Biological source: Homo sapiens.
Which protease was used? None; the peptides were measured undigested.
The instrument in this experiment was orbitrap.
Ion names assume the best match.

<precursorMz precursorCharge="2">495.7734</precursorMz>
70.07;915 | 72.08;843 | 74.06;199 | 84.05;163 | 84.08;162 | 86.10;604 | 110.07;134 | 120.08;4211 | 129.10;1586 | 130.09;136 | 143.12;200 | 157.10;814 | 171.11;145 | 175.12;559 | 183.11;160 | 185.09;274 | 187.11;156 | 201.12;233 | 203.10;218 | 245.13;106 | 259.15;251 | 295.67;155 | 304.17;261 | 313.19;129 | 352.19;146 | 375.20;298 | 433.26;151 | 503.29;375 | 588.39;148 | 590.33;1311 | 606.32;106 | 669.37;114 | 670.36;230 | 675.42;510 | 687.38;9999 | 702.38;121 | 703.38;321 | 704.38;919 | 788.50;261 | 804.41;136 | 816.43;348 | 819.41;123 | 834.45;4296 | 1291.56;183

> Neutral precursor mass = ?
989.532 Da, obtained as 2 × (m/z − 1.00728).

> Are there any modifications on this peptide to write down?
No modifications to list.

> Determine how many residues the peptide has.
The peptide is 9 residues long.

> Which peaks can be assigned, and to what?
70.07 [immonium P], 72.08 [immonium V], 84.05 [immonium E-H2O], 84.08 [immonium K-NH3], 120.08 [immonium F], 129.10 [a2], 157.10 [b2], 175.12 [y1], 185.09 [PS internal], 245.13 [FP internal], 295.67 [y5^2], 304.17 [b3], 313.19 [PSK internal], 375.20 [y3], 503.29 [y4], 590.33 [y5], 669.37 [b7-H2O], 670.36 [b7-NH3], 687.38 [b7], 816.43 [b8], 834.45 [y7]

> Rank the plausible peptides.
* GVFPSKAER (0.99)

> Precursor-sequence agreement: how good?
Expected m/z 495.7720; deviation +2.8 ppm.

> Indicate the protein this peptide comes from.
Pericentrin (PCNT, O95613), residues 3178 to 3186.

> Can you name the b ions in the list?
b2, b3, b7 and b8.

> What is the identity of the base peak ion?
Identity of m/z 687.38: b7 - the first 7 residues (GVFPSKA), charge 1+.